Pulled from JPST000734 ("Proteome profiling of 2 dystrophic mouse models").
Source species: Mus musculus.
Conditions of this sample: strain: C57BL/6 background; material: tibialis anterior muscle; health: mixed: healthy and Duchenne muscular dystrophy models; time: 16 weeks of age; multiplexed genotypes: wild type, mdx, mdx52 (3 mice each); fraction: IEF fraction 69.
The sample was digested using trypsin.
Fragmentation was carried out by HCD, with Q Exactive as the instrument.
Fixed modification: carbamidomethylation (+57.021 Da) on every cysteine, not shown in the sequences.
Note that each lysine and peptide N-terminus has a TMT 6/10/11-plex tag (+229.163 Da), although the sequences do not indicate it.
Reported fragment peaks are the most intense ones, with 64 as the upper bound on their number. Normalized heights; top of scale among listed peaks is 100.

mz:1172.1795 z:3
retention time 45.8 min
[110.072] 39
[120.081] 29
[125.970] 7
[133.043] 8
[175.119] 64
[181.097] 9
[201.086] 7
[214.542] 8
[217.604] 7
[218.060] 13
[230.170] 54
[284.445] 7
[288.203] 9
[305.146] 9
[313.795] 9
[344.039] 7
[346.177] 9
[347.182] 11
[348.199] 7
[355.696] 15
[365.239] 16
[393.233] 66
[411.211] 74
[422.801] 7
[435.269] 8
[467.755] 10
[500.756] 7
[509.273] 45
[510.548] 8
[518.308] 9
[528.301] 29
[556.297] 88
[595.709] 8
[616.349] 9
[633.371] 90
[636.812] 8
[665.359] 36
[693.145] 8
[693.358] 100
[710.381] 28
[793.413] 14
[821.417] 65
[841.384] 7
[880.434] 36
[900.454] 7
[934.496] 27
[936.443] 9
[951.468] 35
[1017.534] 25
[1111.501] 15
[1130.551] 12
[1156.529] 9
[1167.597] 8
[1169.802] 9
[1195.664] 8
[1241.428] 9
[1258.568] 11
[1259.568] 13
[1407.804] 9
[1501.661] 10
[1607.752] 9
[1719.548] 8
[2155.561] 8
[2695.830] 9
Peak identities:
175.119	y(1) +R
288.203	y(2) +L
435.269	y(3) +F
633.371	y(5) +PT
793.413	y(6) +C
880.434	y(7) +S
951.468	y(8) +A
1111.501	y(9) +C
1258.568	y(10) +F
1501.661	y(12) +NE
393.233	b(1) +Y
556.297	b(2) +Y
693.358	b(3) +H
347.182	b(3)(2+)
821.417	b(4) +Q
411.211	b(4)(2+)
934.496	b(5) +L
467.755	b(5)(2+)
841.384	b(12)(2+)
518.308	y(4)-H2O
616.349	y(5)-NH3
1017.534	b(6)-H2O
509.273	b(6)-H2O(2+)
365.239	a(1)
528.301	a(2)
665.359	a(3)
201.086	int. EA
218.060	int. GC
346.177	int. PTF
110.072	immonium H
120.081	immonium F
133.043	immonium C(cam)
230.170	cleaved tag
1259.568	y(10) isotope
First choice: YYHQLTEGCGNEACTNEFCASCPTFLR - 0.99
Theoretical neutral mass: 3513.5049 Da
Error: +3.3 ppm
Intensity explained: 80%
Bonds covered: 16 of 26
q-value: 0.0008
Source protein: Ubiquitin-protein ligase E3A (Ube3a, O08759)
Location: 34-60
Stretches of unproven order: T6-E12, A13-T15, N16-E17, P23-T24